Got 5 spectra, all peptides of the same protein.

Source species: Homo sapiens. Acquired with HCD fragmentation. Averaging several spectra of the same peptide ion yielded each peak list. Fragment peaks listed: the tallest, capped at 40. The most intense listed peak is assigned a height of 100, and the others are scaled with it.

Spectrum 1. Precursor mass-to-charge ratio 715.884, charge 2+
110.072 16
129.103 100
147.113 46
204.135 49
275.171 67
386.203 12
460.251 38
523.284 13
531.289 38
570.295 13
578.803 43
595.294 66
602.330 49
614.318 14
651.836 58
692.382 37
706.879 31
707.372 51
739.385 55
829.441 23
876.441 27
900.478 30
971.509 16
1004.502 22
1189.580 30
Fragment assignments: 147.113 [y1], 204.135 [y2], 275.171 [y3], 460.251 [y5], 531.289 [y6], 602.330 [y7], 739.385 [y8], 876.441 [y9], 1004.502 [y11], 1189.580 [y13], 595.294 [y13^2], 651.836 [y14^2], 692.382 [b7], 829.441 [b8], 900.478 [b9], 971.509 [b10], 578.803 [b12^2], 614.318 [b13^2], 129.103 [y1-H2O], 386.203 [y4-NH3], 706.879 [prec-H2O^2], 707.372 [prec-NH3^2], 110.072 [H immonium]
Top candidate: KLGQGAHHAAGQAGK (confidence 99%)

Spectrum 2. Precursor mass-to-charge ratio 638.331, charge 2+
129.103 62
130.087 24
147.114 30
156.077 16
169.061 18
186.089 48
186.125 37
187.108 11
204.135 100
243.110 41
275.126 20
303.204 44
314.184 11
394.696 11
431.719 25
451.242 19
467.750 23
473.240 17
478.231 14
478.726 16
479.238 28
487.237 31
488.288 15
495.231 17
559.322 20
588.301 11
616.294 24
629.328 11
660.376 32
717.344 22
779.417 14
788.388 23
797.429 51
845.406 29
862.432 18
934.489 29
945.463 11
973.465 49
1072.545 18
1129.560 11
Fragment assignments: 147.114 [y1], 204.135 [y2], 303.204 [y3], 488.288 [y5], 559.322 [y6], 660.376 [y7], 797.429 [y8], 934.489 [y9], 467.750 [y9^2], 186.089 [b2], 243.110 [b3], 479.238 [b5], 616.294 [b6], 717.344 [b7], 788.388 [b8], 394.696 [b8^2], 845.406 [b9], 973.465 [b10], 487.237 [b10^2], 1072.545 [b11], 1129.560 [b12], 129.103 [y1-H2O], 130.087 [y1-NH3], 186.125 [y2-H2O], 187.108 [y2-NH3], 779.417 [y8-H2O], 169.061 [b2-NH3], 478.231 [b10-H2O^2], 478.726 [b10-NH3^2], 451.242 [a5], 588.301 [a6], 945.463 [a10], 629.328 [prec-H2O^2], 275.126 [internal-HH]
Top candidate: GQGVHHTAGQVGK (confidence 99%)

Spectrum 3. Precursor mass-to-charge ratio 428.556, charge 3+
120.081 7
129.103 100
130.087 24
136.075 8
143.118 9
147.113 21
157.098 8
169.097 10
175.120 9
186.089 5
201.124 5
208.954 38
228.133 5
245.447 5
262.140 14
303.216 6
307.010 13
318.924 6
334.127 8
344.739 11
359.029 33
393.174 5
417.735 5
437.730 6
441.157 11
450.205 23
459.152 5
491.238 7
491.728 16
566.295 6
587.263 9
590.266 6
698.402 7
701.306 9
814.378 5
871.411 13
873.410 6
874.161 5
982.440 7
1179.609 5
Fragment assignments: 147.113 [y1], 262.140 [y2], 450.205 [y4], 587.263 [y5], 701.306 [y6], 814.378 [y7], 871.411 [y8], 417.735 [b8^2], 129.103 [y1-H2O], 130.087 [y1-NH3], 982.440 [y9-NH3], 491.238 [y9-H2O^2], 491.728 [y9-NH3^2], 169.097 [b2-NH3], 437.730 [b9-NH3^2], 441.157 [internal-HGMD]
Top candidate: KGVQGLNHGMDK (confidence 99%)

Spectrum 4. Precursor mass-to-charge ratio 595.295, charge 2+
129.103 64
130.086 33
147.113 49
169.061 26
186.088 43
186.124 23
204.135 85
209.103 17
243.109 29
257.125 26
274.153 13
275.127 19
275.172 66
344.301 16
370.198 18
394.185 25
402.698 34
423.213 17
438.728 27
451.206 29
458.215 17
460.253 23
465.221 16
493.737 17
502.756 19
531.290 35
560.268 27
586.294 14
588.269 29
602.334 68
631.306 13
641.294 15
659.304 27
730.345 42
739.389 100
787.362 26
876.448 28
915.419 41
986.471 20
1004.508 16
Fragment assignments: 147.113 [y1], 204.135 [y2], 275.172 [y3], 460.253 [y5], 531.290 [y6], 602.334 [y7], 739.389 [y8], 370.198 [y8^2], 876.448 [y9], 438.728 [y9^2], 1004.508 [y11], 502.756 [y11^2], 186.088 [b2], 243.109 [b3], 451.206 [b5], 588.269 [b6], 659.304 [b7], 730.345 [b8], 787.362 [b9], 394.185 [b9^2], 915.419 [b10], 458.215 [b10^2], 493.737 [b11^2], 129.103 [y1-H2O], 130.086 [y1-NH3], 186.124 [y2-H2O], 169.061 [b2-NH3], 641.294 [b7-H2O], 423.213 [a5], 560.268 [a6], 631.306 [a7], 586.294 [prec-H2O^2], 209.103 [internal-AH], 257.125 [internal-QGA], 275.127 [internal-HH]
Top candidate: GQGAHHAAGQAGK (confidence 99%)

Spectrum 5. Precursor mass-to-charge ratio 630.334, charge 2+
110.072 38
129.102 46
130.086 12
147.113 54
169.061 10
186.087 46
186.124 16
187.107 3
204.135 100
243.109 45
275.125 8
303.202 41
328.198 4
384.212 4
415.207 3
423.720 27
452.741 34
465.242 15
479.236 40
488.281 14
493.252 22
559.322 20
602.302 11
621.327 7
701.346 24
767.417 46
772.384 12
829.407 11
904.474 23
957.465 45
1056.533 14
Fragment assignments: 147.113 [y1], 204.135 [y2], 303.202 [y3], 488.281 [y5], 559.322 [y6], 767.417 [y8], 384.212 [y8^2], 904.474 [y9], 452.741 [y9^2], 186.087 [b2], 243.109 [b3], 493.252 [b5], 701.346 [b7], 772.384 [b8], 829.407 [b9], 415.207 [b9^2], 957.465 [b10], 479.236 [b10^2], 1056.533 [b11], 129.102 [y1-H2O], 130.086 [y1-NH3], 186.124 [y2-H2O], 187.107 [y2-NH3], 169.061 [b2-NH3], 621.327 [prec-H2O^2], 275.125 [internal-HH], 110.072 [H immonium]
Top candidate: GQGIHHAAGQVGK (confidence 99%)

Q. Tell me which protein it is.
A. Suprabasin (SBSN, Q6UWP8).

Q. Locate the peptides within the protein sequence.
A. KGVQGLNHGMDK (85-96), GQGIHHAAGQVGK (225-237), GQGVHHTAGQVGK (279-291), KLGQGAHHAAGQAGK (511-525), GQGAHHAAGQAGK (513-525).

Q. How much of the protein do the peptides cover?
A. 53 of 590 residues; coverage 9%.